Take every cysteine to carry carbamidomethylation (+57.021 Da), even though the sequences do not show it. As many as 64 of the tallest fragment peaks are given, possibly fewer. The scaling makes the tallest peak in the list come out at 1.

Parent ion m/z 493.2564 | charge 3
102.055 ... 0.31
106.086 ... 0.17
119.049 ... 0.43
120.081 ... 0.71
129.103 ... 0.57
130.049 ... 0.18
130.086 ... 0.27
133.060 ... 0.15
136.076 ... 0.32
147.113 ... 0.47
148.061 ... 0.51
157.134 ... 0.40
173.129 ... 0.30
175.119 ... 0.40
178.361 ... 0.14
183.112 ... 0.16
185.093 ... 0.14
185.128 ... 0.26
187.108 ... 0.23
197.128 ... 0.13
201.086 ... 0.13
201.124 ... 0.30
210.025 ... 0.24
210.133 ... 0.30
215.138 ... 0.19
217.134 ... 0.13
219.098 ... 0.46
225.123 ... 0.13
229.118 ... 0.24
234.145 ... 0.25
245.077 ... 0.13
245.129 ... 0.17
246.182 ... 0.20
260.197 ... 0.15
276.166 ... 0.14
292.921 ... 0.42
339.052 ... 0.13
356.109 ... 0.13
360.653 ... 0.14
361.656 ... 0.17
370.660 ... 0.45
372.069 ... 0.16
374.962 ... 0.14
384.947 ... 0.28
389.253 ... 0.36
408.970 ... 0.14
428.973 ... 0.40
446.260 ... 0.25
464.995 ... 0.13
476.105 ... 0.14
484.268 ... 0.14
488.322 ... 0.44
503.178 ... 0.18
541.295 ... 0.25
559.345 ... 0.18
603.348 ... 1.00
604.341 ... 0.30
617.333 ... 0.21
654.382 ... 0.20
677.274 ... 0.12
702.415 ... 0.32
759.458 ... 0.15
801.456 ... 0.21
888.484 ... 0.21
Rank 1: EDEFVGVVDVLTR (99%)
Theoretical neutral mass: 1476.7460 Da
Matched intensity: 25%
Organism: Vibrio cholerae
Measured neutral mass: 1476.747 Da
Marked peaks: 102.055 (a1); 120.081 (imm(F)); 175.119 (y1); 245.077 (b2); 276.166 (y2); 356.109 (b3-H2O); 389.253 (y3); 488.322 (y4); 503.178 (b4-H2O); 603.348 (y5); 677.274 (b6); 702.415 (y6)

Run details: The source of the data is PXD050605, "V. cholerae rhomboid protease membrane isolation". The sample was sourced from Vibrio cholerae O1 biovar El Tor str. N16961. Experimental condition: strain: N16961; material: membrane fraction; fraction: gel band 10. The digestion used trypsin. Spectra from Orbitrap Fusion Lumos.